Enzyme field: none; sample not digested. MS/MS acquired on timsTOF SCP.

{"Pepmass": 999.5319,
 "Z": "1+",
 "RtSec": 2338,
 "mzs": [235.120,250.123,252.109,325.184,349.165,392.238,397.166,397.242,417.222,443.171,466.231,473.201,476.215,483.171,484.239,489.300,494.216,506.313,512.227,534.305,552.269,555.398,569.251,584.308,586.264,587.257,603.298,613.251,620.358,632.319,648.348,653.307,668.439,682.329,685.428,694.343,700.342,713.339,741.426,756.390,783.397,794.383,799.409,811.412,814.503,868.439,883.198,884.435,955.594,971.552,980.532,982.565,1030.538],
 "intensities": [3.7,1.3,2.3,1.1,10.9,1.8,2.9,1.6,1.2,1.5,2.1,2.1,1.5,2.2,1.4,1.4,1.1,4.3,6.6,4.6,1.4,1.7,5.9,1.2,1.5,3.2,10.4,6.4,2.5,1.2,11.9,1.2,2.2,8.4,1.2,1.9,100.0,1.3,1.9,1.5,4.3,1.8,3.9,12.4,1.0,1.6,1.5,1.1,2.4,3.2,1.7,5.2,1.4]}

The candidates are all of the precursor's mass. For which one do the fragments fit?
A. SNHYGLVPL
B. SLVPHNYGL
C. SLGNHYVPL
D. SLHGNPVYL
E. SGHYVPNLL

The answer is B.

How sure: 0.99
Assignments: 235.12 is internal PH, 252.11 is internal HN, 349.17 is internal PHN, 397.24 is b4, 466.23 is y4, 506.31 is a5, 512.23 is internal PHNY, 534.31 is b5, 569.25 is internal PHNYG, 586.26 is y5-NH3, 603.30 is y5, 620.36 is a6, 648.35 is b6, 700.34 is y6, 794.38 is b7-NH3, 799.41 is y7, 811.41 is b7, 868.44 is b8